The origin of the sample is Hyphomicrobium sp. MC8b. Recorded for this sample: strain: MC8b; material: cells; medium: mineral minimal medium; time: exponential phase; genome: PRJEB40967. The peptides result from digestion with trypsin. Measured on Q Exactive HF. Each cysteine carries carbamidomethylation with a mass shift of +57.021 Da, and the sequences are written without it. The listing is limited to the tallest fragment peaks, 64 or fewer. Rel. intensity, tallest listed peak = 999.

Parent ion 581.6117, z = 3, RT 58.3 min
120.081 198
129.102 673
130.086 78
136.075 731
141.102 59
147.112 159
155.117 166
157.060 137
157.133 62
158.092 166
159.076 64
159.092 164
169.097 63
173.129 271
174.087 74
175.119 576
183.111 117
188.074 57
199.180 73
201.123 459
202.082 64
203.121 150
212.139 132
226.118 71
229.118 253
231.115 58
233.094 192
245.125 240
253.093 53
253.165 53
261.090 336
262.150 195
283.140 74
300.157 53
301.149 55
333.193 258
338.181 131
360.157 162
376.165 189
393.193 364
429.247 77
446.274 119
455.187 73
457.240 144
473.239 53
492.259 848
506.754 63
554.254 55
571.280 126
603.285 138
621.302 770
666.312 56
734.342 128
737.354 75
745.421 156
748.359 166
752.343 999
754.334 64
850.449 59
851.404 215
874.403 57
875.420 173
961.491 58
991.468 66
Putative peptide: GDKGVNYGTVMEVMSR, probability 0.99
Share of listed intensity explained: 68% | From protein: Cell division and transport-associated protein TolR (SAMN04488557_0862, A0A1I7MZI6) | Position in protein: 114-129 | Neutral mass: 1741.813 Da
Ions assigned: 136.075 immonium Y; 158.092 y1-NH3; 159.076 internal-GT; 173.129 internal-TV-CO; 175.119 y1; 183.111 internal-TV-H2O; 201.123 internal-TV; 203.121 internal-VM-CO; 229.118 internal-EV; 231.115 internal-VM; 233.094 internal-ME-CO; 245.125 y2-NH3; 261.090 internal-ME; 262.150 y2; 283.140 b3-H2O; 301.149 b3; 360.157 internal-VME; 376.165 y3-NH3; 393.193 y3; 429.247 a5; 457.240 b5; 492.259 y4; 554.254 b6-NH3; 571.280 b6; 603.285 y5-H2O; 621.302 y5; 734.342 b7; 752.343 y6; 851.404 y7; 874.403 b9-H2O; 991.468 b10